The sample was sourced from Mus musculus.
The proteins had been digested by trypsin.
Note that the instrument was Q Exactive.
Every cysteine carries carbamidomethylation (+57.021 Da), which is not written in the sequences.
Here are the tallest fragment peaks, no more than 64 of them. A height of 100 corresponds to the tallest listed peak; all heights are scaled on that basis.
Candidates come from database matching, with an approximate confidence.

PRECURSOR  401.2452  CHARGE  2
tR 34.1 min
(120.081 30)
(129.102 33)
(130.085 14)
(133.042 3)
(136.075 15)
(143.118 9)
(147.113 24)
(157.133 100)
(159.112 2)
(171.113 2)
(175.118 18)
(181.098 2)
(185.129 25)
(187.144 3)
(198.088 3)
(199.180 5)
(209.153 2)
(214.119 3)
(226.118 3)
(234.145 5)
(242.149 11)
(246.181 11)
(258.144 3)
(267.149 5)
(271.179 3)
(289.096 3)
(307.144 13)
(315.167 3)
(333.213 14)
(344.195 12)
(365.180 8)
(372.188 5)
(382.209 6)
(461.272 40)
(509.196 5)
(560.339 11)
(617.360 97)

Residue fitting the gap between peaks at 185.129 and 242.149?
Observed difference: 57.020. Matching residue: glycine (G). Residue mass: 57.021.

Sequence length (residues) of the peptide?
It has 9 residues.

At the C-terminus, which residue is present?
Lysine (K)

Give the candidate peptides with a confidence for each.
ALGVGASVK (confidence 99%)

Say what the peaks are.
y1-H2O+ 129.102 | y1-NH3+ 130.085 | int LG-CO 143.118 | y1+ 147.113 | a2+ 157.133 | int LG 171.113 | b2+ 185.129 | int GVG 214.119 | b3+ 242.149 | y2+ 246.181 | int ASV 258.144 | int VGAS 315.167 | y3+ 333.213 | y5+ 461.272 | y6+ 560.339 | y7+ 617.360

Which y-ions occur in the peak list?
y1, y2, y3, y5, y6 and y7.